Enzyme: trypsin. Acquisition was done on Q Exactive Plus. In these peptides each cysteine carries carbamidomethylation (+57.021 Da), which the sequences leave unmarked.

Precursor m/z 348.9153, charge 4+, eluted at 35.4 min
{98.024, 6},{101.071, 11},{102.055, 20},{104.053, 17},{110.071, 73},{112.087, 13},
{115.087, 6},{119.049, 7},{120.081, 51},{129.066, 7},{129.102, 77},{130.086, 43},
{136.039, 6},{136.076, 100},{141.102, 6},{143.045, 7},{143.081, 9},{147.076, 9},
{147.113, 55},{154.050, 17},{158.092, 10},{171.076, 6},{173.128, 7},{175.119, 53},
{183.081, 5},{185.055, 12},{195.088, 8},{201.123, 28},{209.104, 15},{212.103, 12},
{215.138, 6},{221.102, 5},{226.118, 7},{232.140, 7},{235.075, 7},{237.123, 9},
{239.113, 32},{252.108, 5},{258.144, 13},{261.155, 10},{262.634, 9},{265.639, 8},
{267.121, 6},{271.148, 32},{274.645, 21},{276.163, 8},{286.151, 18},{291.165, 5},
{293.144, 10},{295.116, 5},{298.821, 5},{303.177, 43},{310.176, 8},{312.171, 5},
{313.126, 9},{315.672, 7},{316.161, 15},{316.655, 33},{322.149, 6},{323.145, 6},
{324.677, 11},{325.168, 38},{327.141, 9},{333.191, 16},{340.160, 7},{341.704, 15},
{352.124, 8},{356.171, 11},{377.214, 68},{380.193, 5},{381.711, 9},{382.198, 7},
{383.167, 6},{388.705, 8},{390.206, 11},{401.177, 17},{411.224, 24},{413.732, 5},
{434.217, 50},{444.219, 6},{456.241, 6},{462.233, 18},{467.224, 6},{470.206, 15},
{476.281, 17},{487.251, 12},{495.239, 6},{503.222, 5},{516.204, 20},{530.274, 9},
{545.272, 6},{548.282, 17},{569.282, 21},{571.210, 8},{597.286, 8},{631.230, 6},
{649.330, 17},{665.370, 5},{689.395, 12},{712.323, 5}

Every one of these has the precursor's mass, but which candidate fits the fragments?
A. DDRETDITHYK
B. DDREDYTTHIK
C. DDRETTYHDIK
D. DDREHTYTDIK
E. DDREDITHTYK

Result: E, DDREDITHTYK. Compare the matched b and y ions: 6 for A, 4 for B, 3 for C, 4 for D and 10 for E.

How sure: almost certain
Ions assigned: imm(E) 102.055 | imm(H) 110.071 | imm(R-NH3) 112.087 | y1-H2O+ 129.102 | y1-NH3+ 130.086 | imm(Y) 136.076 | y2-NH3++ 147.076 | y1+ 147.113 | y4-H2O++ 265.639 | y4++ 274.645 | y2+ 310.176 | y5-H2O++ 316.161 | y5-NH3++ 316.655 | internal-THT-H2O 322.149 | y5++ 325.168 | internal-THT 340.160 | y6++ 381.711 | internal-DRE-H2O 383.167 | internal-DRE 401.177 | y3+ 411.224 | internal-DITH 467.224 | internal-THTY 503.222 | b4+ 516.204 | y4-H2O+ 530.274 | y4+ 548.282 | b5+ 631.230 | y5+ 649.330
Another precursor seems to contribute: FAHNVVTTR/3 at m/z 348.86, with y1+ 175.119 | b3+ 356.171 | y3+ 377.214 | y4+ 476.281 | b5+ 569.282 | y6+ 689.395